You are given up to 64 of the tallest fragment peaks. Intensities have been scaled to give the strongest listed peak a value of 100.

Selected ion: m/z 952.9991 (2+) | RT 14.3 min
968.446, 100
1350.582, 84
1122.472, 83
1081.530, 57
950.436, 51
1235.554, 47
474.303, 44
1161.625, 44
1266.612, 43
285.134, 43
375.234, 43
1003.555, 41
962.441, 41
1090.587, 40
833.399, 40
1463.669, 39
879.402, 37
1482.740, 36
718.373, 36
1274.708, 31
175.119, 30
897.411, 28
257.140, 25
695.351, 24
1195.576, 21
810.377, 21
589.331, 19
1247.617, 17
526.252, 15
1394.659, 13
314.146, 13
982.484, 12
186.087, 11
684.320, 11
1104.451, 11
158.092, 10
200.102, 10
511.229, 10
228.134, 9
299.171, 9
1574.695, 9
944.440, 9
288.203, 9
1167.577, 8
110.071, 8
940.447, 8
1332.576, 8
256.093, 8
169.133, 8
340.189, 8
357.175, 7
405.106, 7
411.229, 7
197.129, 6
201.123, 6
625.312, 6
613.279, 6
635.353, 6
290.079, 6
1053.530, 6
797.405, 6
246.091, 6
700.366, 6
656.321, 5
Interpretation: MNANSLLASPTGLSPYLR 0.90
Modifications: none; Elemental formula: C83H137N23O26S; Bond coverage: 8 of 17; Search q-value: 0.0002
Fragment annotation:
968.446, 100 <?>
1350.582, 84 <?>
1122.472, 83 <?>
1081.530, 57 <?>
950.436, 51 <?>
1235.554, 47 <?>
474.303, 44 <?>
1161.625, 44 <y11>
1266.612, 43 <?>
285.134, 43 <?>
375.234, 43 <?>
1003.555, 41 <y9>
962.441, 41 <?>
1090.587, 40 <y10>
833.399, 40 <?>
1463.669, 39 <?>
879.402, 37 <?>
1482.740, 36 <?>
718.373, 36 <?>
1274.708, 31 <y12>
175.119, 30 <y1>
897.411, 28 <?>
257.140, 25 <?>
695.351, 24 <?>
1195.576, 21 <?>
810.377, 21 <?>
589.331, 19 <?>
1247.617, 17 <?>
526.252, 15 <?>
1394.659, 13 <?>
314.146, 13 <?>
982.484, 12 <?>
186.087, 11 <?>
684.320, 11 <?>
1104.451, 11 <?>
158.092, 10 <y1-NH3>
200.102, 10 <?>
511.229, 10 <?>
228.134, 9 <?>
299.171, 9 <?>
1574.695, 9 <?>
944.440, 9 <?>
288.203, 9 <y2>
1167.577, 8 <?>
110.071, 8 <?>
940.447, 8 <?>
1332.576, 8 <?>
256.093, 8 <?>
169.133, 8 <?>
340.189, 8 <?>
357.175, 7 <?>
405.106, 7 <?>
411.229, 7 <?>
197.129, 6 <?>
201.123, 6 <?>
625.312, 6 <?>
613.279, 6 <b6-H2O>
635.353, 6 <y5>
290.079, 6 <?>
1053.530, 6 <?>
797.405, 6 <?>
246.091, 6 <b2>
700.366, 6 <?>
656.321, 5 <?>

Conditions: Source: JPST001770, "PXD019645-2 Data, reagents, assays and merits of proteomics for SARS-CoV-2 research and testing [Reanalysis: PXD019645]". Proteins were proteolysed with trypsin. Spectra from Orbitrap Fusion Lumos.